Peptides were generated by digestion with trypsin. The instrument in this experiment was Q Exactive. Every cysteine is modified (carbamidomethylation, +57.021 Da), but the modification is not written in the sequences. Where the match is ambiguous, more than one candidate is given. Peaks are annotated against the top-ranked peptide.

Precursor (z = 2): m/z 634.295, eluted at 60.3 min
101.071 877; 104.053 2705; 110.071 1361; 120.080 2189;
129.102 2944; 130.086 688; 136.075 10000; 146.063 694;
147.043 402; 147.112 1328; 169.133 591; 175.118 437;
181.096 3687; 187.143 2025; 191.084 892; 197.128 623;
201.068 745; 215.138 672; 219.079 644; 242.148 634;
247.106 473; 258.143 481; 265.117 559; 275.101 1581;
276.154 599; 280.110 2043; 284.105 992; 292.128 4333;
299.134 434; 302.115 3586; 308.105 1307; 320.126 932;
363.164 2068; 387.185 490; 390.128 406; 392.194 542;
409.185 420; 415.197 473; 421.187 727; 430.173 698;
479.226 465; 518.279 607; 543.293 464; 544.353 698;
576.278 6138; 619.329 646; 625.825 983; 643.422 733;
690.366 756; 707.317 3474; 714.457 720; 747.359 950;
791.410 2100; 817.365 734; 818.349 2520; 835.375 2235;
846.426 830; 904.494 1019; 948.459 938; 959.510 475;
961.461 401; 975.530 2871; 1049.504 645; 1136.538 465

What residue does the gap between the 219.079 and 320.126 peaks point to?
Gap 101.047: threonine (T), residue mass 101.048.

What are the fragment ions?
101.071 (imm. Q), 104.053 (imm. M), 129.102 (y1-H2O), 130.086 (y1-NH3), 147.112 (y1), 191.084 (a2), 201.068 (b2-H2O), 219.079 (b2), 292.128 (a3), 299.134 (int. PSGG), 302.115 (b3-H2O), 320.126 (b3), 392.194 (y4), 409.185 (y8-H2O 2+), 415.197 (b4-H2O), 430.173 (int. PSGGM), 479.226 (y5), 576.278 (y6), 707.317 (y7), 817.365 (y8-H2O), 818.349 (y8-NH3), 835.375 (y8), 948.459 (y9), 1049.504 (y10), 1136.538 (y11)

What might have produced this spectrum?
{"MSTIQMPSGGMK": "almost certain"}
Probably co-isolated: YQAITATLEEK (2+, m/z 633.83): 276.154 (y2), 363.164 (b3), 518.279 (y4), 619.329 (y5), 690.366 (y6), 791.410 (y7), 904.494 (y8), 975.530 (y9)